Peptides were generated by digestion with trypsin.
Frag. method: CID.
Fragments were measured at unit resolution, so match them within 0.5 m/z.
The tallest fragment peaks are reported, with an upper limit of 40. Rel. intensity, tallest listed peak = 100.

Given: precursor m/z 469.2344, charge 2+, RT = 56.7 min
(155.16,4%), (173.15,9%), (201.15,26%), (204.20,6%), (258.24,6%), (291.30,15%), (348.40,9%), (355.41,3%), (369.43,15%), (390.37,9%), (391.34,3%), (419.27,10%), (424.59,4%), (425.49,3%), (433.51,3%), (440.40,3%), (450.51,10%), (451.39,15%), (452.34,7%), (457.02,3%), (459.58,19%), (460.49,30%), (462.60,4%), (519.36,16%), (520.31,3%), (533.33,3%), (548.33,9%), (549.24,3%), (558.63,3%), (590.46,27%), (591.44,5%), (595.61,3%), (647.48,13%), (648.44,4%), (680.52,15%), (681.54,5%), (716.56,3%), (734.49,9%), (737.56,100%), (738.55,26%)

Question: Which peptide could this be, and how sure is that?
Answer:
1. SMTVEVSGK: 0.98

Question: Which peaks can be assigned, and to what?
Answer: 201.15 is b2-18 | 204.20 is y2 | 291.30 is y3 | 390.37 is y4 | 419.27 is b4 | 460.49 is parent-18^2 | 519.36 is y5 | 548.33 is b5 | 549.24 is b5 13C | 647.48 is b6 | 648.44 is b6 13C | 716.56 is b7-18 | 734.49 is b7

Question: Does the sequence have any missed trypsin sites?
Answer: No site was missed.

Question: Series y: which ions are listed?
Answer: y2, y3, y4 and y5.